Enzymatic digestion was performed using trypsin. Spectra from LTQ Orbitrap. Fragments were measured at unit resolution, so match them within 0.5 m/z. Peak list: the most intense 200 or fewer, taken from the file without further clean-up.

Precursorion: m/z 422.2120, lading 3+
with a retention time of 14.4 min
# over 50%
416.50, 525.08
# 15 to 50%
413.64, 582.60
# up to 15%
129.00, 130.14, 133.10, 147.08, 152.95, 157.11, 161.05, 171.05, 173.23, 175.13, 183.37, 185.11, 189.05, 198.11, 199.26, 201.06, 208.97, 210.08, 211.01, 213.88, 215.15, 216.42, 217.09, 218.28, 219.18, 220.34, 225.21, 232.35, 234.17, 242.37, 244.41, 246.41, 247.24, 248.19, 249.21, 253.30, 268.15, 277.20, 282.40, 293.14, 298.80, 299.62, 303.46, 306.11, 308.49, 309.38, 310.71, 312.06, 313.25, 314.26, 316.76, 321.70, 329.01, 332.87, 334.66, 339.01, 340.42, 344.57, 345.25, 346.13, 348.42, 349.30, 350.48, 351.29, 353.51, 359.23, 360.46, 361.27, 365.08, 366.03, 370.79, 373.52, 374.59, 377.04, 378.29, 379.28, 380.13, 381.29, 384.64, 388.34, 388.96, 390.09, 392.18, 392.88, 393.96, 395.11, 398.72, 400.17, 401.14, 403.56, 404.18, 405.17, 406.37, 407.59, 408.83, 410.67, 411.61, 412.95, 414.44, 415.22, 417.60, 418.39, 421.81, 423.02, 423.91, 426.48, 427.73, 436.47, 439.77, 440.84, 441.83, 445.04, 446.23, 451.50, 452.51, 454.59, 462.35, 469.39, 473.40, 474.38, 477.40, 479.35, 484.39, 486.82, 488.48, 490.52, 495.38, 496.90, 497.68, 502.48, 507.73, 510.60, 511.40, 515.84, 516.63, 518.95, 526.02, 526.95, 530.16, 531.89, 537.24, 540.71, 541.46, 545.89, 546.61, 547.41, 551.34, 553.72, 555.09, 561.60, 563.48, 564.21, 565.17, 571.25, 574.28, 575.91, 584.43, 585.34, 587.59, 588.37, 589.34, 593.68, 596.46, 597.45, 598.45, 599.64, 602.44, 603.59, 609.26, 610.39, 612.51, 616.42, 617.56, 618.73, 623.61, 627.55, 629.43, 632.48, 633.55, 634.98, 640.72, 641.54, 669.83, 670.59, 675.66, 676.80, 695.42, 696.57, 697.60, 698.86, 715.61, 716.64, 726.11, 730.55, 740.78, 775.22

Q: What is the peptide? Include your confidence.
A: TDC[Carbamidomethyl]LVLHNHR
Conf.: secure

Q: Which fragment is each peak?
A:
b2	217.09
y5²⁺	339.01
y6²⁺	388.34
parent-H2O³⁺	416.50
y7²⁺	445.04
y8²⁺	525.08
y9²⁺	582.60

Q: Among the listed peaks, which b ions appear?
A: b2.

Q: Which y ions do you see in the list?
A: y5, y6, y7, y8 and y9.

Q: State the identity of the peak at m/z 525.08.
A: The peak at m/z 525.08 belongs to y8²⁺, i.e. the last 8 residues (CLVLHNHR), charge 2+.